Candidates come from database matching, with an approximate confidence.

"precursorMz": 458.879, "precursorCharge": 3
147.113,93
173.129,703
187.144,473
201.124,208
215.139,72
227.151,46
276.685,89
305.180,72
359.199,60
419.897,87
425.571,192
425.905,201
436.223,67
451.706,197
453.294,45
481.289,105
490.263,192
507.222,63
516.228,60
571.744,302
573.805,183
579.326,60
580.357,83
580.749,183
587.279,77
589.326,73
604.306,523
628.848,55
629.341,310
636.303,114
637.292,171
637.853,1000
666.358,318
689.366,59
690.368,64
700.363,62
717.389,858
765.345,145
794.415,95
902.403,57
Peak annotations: 147.113: y1, 436.223: y4, 636.303: y6, 765.345: y7, 902.403: y8, 451.706: y8++, 516.228: y9++, 580.749: y10++, 637.292: y11++, 215.139: b2, 507.222: y9-H2O++, 571.744: y10-H2O++, 187.144: a2
Likeliest peptide: TLEEHEAETGMK, 0.99
Molecular formula: C56H91N15O23S; Calculated monoisotopic mass: 1373.6133 Da; Intensity explained: 26%; Cleavages seen: 8 of 11; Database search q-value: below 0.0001; Measured neutral mass: 1373.615 Da; Order not shown by the fragments: A7-E8, T9-M11
Probably mixed in: VPRQVQSFREK, charge 3, m/z 458.59; its peaks: 481.289: b4, 579.326: y4, 580.357: b5, 666.358: y5, 794.415: y6

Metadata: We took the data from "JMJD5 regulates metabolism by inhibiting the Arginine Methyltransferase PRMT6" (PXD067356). The study covers Homo sapiens and Mus musculus. Experimental condition: genotype: JMJD5 wild type. Protease used: trypsin. The instrument was Orbitrap Fusion Lumos, and the fragmentation method was HCD.